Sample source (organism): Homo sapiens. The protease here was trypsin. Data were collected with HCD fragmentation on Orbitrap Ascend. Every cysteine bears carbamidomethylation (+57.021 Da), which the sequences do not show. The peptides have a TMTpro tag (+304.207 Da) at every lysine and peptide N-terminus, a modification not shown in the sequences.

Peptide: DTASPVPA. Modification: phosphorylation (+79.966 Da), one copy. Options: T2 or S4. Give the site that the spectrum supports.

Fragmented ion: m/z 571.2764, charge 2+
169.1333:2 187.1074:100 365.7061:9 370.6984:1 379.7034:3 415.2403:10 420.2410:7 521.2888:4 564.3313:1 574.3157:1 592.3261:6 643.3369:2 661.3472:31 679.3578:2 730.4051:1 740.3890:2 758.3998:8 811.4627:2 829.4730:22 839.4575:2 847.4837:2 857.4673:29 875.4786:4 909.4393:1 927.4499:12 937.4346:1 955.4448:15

The peptide is DTAS[Phospho]PVPA, with the modification on S4. S4, not T2, is consistent with b2 at 521.2888 and b3 at 592.3261.

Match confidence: confident
Labelled peaks:
y2 187.1074
b1 420.2410
b2 521.2888
b3 592.3261
b6 955.4448
b3-H2O 574.3157
b4-H3PO4 661.3472
b5-H3PO4 758.3998
b6-H3PO4 857.4673
b6-H2O 937.4346
a3 564.3313
a6 927.4499